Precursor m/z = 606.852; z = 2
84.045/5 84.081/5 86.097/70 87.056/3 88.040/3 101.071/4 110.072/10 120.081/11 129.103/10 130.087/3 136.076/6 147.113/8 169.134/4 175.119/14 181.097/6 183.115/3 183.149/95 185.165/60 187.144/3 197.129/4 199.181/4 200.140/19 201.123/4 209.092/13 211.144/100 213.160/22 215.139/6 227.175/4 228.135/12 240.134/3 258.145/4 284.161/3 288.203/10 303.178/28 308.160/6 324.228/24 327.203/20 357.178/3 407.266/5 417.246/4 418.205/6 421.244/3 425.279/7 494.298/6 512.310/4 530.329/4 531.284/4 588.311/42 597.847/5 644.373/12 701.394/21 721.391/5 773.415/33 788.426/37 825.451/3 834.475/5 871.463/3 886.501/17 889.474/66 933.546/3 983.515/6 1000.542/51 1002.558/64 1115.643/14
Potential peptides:
* VINIENIEIR (99%)
Mods: none | Monoisotopic mass: 1211.6874 Da | Protein: Tyrosine--tRNA ligase 2 (tyrS2, Q7N9W0) | Organism: Photorhabdus laumondii | Measured neutral mass: 1211.689 Da | Residues whose order the peaks leave open: V1-I2
Peak assignments: 175.119: y1 +R, 288.203: y2 +I, 417.246: y3 +E, 530.329: y4 +I, 644.373: y5 +N, 773.415: y6 +E, 886.501: y7 +I, 1000.542: y8 +N, 213.160: b2 +VI, 327.203: b3 +N, 983.515: y8-NH3, 185.165: a2, 597.847: precursor-H2O^2, 357.178: int. NIE, 84.045: immonium E-H2O, 86.097: immonium L/I, 87.056: immonium N
Apparently also in the isolation window: PLLTSIGIDAGR (2+), giving 211.144: b2, 303.178: y3, 324.228: b3, 418.205: y4, 425.279: b4, 512.310: b5, 531.284: y5, 588.311: y6, 701.394: y7, 788.426: y8, 889.474: y9, 1002.558: y10, 1115.643: y11

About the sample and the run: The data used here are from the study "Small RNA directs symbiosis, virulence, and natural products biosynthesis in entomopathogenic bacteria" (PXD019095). Sample species: Photorhabdus laumondii. The protease here was trypsin. Analysis was carried out on Q Exactive.